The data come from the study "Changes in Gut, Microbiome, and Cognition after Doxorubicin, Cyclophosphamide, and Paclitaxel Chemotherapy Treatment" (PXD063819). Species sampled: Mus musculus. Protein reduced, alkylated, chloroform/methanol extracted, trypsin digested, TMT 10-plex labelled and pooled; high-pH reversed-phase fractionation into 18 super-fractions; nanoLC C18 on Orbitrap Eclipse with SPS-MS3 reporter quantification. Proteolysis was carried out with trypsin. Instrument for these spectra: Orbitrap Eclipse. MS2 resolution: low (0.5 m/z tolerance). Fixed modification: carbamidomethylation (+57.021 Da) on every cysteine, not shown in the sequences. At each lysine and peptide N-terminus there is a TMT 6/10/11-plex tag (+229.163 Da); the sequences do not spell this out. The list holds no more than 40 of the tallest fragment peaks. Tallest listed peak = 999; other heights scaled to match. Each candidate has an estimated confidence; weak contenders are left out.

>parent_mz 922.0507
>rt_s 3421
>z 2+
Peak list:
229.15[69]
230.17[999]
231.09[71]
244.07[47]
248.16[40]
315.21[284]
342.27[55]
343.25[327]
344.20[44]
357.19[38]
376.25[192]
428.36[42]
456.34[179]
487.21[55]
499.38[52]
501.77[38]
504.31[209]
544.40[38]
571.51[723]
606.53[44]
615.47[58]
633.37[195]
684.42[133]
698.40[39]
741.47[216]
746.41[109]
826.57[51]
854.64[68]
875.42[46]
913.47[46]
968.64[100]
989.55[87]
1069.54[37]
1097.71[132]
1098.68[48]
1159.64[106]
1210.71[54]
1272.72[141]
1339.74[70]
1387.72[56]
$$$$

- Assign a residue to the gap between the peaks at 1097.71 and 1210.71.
  Measured gap 113.00 versus residue mass 113.08: a match to leucine or isoleucine (L/I).

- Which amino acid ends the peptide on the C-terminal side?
  Residue: lysine (K).

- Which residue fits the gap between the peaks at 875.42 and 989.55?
  Peak-to-peak difference 114.13; matches asparagine (N), residue mass 114.04.

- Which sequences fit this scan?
  ILDLGLNEIEQK (confidence 99%)

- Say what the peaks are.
  - 571.51: b3 or y8-H2O++
- 343.25: b1
- 315.21: a1
- 741.47: b5
- 504.31: y2
- 633.37: y3
- 376.25: y1
- 456.34: b2
- 1272.72: y9
- 684.42: b4
- 1097.71: b8
- 746.41: y4
- 1159.64: y8
- 968.64: b7
- 989.55: y6
- 1339.74: b10
- 854.64: b6
- 615.47: y3-H2O
- 1387.72: y10
- 487.21: y2-NH3
- 1210.71: b9
- 826.57: a6
- 1098.68: b8 isotope
- 875.42: y5
- 428.36: a2
- 1069.54: a8